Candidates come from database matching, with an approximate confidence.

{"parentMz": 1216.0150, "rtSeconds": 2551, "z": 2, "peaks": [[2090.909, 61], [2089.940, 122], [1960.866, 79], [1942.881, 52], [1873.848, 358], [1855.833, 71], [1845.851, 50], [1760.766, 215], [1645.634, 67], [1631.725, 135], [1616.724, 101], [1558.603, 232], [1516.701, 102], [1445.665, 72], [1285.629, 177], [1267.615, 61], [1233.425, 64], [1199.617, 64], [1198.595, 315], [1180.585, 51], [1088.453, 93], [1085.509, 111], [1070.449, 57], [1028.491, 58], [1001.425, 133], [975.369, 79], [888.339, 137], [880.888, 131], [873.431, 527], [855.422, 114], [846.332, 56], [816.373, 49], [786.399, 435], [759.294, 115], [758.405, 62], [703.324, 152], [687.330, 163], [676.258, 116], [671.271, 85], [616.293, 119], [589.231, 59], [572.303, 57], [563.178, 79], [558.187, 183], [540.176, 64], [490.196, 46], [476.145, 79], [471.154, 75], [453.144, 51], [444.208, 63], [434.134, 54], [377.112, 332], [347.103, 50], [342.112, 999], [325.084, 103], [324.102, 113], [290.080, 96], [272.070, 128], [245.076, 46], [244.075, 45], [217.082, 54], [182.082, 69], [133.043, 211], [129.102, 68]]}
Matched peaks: y1 +Y at 182.08, y2 +C[Carbamidomethyl] at 342.11, y3 +E at 471.15, y4 +S at 558.19, y5 +I at 671.27, y13 at 1558.60, y14 +S at 1645.63, b5 at 444.21, b6 +K at 572.30, b7 +D at 687.33, b8 +V at 786.40, b9 +S at 873.43, b11 +PD at 1085.51, b12 +L at 1198.60, b13 +S at 1285.63, b14 +C[Carbamidomethyl] at 1445.67, b15 +A at 1516.70, b16 +D at 1631.73, b17 +E at 1760.77, b17²⁺ at 880.89, b18 +I at 1873.85, b19 +S at 1960.87, b20 +E at 2089.94, y2-H2O at 324.10, y3-H2O at 453.14, y4-H2O at 540.18, b9-H2O at 855.42, b12-H2O at 1180.59, b13-H2O at 1267.62, b18-H2O at 1855.83, b19-H2O at 1942.88, a8 at 758.41, a18 at 1845.85, int SE at 217.08, int DE at 245.08, int EC[Carbamidomethyl]-H2O at 272.07, int EC[Carbamidomethyl] at 290.08, int C[Carbamidomethyl]AD at 347.10, int SEC[Carbamidomethyl] at 377.11, int SC[Carbamidomethyl]AD at 434.13, int C[Carbamidomethyl]ADE at 476.15, int ISEC[Carbamidomethyl] at 490.20, imm. C(cam) at 133.04
Rank 1: GISGEKDVSPDLSC[Carbamidomethyl]ADEISEC[Carbamidomethyl]Y, probability 99%
Mods: carbamidomethylation on C14 and carbamidomethylation on C21; Elemental formula: C99H155N25O42S2; Calculated mass: 2430.0203 Da; Bonds covered: 16 of 21; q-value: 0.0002; Taxon: Homo sapiens; Neutral mass: 2430.015 Da; Order not shown by the fragments: G1-E5, P10-D11

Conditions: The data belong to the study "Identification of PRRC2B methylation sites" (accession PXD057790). In terms of species, the sample is from Homo sapiens. Recorded for this sample: strain: HEK 293T; extract: chymotrypsin digest. The peptides result from digestion with chymotrypsin. Which instrument and fragmentation? Q Exactive and HCD.